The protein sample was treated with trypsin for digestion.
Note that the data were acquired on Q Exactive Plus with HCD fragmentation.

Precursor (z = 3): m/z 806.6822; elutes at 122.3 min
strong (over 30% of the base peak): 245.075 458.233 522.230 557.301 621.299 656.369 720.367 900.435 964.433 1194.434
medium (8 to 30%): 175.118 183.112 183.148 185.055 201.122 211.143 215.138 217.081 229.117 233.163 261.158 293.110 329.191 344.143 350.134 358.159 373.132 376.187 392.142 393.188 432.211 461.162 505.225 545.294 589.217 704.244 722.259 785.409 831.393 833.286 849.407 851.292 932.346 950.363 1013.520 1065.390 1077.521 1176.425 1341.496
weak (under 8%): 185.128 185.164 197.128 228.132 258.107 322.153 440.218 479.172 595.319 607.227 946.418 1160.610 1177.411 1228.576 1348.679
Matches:
1) EGYEQDEVDEFLDEVVEAM[Oxidation]R, very high, 99%
Backbone bonds with an ion: 17 of 19 | Neutral mass: 2417.025 Da | Residues whose order the peaks leave open: E1-Y3
Peaks accounted for:
m/z 175.118: y1
m/z 201.122: internal-EV-CO
m/z 217.081: internal-DE-CO
m/z 229.117: internal-EV
m/z 233.163: internal-FL-CO
m/z 245.075: internal-DE
m/z 258.107: internal-EQ
m/z 261.158: internal-FL
m/z 293.110: internal-YE
m/z 322.153: y2
m/z 329.191: y3-CH4SO
m/z 344.143: internal-DEV
m/z 350.134: b3
m/z 358.159: internal-LDE
m/z 373.132: internal-EQD
m/z 376.187: internal-FLD
m/z 392.142: internal-DEF
m/z 393.188: y3
m/z 458.233: y4-CH4SO
m/z 461.162: b4-H2O
m/z 479.172: b4
m/z 505.225: internal-DEFL
m/z 522.230: y4
m/z 557.301: y5-CH4SO
m/z 589.217: b5-H2O
m/z 607.227: b5
m/z 621.299: y5
m/z 656.369: y6-CH4SO
m/z 704.244: b6-H2O
m/z 720.367: y6
m/z 722.259: b6
m/z 785.409: y7-CH4SO
m/z 831.393: y7-H2O
m/z 833.286: b7-H2O
m/z 849.407: y7
m/z 851.292: b7
m/z 900.435: y8-CH4SO
m/z 932.346: b8-H2O
m/z 946.418: y8-H2O
m/z 950.363: b8
m/z 964.433: y8
m/z 1013.520: y9-CH4SO
m/z 1065.390: b9
m/z 1077.521: y9
m/z 1176.425: b10-H2O
m/z 1177.411: b10-NH3
m/z 1194.434: b10
m/z 1341.496: b11